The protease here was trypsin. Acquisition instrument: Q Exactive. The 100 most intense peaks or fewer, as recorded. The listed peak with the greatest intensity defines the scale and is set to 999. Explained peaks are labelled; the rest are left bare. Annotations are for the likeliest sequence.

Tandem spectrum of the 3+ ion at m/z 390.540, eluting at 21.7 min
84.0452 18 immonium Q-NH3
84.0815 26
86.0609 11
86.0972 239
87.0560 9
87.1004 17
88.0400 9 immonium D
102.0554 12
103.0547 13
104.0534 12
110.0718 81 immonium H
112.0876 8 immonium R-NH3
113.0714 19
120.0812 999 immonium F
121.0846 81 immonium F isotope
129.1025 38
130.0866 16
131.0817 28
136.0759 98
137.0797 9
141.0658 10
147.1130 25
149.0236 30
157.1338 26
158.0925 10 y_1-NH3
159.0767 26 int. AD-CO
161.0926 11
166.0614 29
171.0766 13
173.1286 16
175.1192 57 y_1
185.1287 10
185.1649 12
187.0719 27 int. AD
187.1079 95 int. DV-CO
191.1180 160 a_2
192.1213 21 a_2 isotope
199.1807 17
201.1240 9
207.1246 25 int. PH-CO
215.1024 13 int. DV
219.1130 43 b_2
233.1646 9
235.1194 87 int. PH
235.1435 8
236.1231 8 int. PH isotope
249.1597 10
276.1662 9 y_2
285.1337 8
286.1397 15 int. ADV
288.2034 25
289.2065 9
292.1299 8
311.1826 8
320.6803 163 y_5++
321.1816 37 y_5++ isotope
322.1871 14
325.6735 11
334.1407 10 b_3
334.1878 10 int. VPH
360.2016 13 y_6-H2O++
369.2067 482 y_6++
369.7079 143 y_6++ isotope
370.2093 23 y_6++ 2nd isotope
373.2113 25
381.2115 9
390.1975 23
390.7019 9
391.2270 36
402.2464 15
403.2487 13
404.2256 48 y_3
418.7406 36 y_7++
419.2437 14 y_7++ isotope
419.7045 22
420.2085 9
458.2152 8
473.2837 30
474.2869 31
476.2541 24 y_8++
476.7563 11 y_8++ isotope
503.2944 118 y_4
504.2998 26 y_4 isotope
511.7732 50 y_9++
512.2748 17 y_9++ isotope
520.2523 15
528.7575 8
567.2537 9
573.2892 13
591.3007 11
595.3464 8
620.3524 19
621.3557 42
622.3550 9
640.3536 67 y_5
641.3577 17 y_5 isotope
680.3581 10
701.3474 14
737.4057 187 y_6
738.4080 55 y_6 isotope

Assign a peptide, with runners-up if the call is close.
FADVPHVQTR
Match confidence: 99%

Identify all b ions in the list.
b2 and b3.

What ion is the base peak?
You are looking at immonium F at m/z 120.0812, which corresponds to the immonium ion of phenylalanine.

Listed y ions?
y1, y2, y3, y4, y5, y6, y7, y8 and y9.

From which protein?
Cytochrome bo(3) ubiquinol oxidase subunit 1 (GPY51_11035, A0A6L9JJK5), residues 552 to 561.